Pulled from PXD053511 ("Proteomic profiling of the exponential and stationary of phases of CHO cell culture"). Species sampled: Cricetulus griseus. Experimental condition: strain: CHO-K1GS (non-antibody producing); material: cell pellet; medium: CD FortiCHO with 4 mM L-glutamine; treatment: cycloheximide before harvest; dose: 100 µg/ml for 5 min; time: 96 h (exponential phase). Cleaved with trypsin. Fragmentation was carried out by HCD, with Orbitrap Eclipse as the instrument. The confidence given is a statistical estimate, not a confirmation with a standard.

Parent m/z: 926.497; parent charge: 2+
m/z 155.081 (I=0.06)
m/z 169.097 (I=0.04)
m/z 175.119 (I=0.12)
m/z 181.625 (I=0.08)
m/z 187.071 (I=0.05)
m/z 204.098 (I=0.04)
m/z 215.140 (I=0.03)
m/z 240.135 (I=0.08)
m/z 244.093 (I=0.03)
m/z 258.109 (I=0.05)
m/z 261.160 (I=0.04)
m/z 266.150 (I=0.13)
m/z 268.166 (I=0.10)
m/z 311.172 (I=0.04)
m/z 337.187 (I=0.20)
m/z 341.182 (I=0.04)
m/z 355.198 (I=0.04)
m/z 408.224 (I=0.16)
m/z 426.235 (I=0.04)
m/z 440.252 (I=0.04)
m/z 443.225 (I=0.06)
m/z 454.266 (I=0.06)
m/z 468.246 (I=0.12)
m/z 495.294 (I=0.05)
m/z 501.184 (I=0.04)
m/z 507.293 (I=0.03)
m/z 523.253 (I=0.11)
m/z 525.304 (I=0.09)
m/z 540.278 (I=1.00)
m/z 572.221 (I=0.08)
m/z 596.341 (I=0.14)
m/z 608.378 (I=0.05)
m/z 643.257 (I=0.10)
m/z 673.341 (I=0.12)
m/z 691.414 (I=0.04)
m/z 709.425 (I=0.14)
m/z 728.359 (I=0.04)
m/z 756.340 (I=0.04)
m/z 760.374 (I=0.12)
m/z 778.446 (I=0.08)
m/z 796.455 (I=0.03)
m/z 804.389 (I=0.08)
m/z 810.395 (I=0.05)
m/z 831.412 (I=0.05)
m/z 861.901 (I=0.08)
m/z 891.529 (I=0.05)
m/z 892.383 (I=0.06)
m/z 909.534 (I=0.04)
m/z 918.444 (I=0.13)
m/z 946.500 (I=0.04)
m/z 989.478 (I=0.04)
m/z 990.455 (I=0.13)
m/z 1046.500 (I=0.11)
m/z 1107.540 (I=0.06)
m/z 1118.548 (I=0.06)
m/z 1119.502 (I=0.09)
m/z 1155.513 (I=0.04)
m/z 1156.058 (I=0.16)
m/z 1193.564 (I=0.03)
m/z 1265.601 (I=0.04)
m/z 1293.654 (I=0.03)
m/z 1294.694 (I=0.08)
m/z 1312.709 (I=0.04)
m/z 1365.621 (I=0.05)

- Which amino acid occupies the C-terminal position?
  The residue is asparagine (N).

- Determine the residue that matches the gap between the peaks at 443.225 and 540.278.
  The separation is 97.053, consistent with proline (P) at residue mass 97.053.

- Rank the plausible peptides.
  TPAALAALSLTGSGTPPAAAN (0.99)

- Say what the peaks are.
  y2-NH3 187.071
y2 204.098
internal PAA 240.135
y3-NH3 258.109
internal PPA 266.150
internal PAAA 311.172
internal PPAA 337.187
b4 341.182
internal PPAAA 408.224
y5 443.225
b5 454.266
internal PAALAA 495.294
b6-H2O 507.293
y6-NH3 523.253
b6 525.304
y6 540.278
b7 596.341
b8-H2O 691.414
b8 709.425
b9-H2O 778.446
b9 796.455
b10-H2O 891.529
b10 909.534
b15-H2O 1294.694
b15 1312.709

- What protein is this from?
  Serine/arginine repetitive matrix protein 2 (I79_022432, G3IFB0), residues 2290 to 2310 (other genes whose proteins hold it: 2).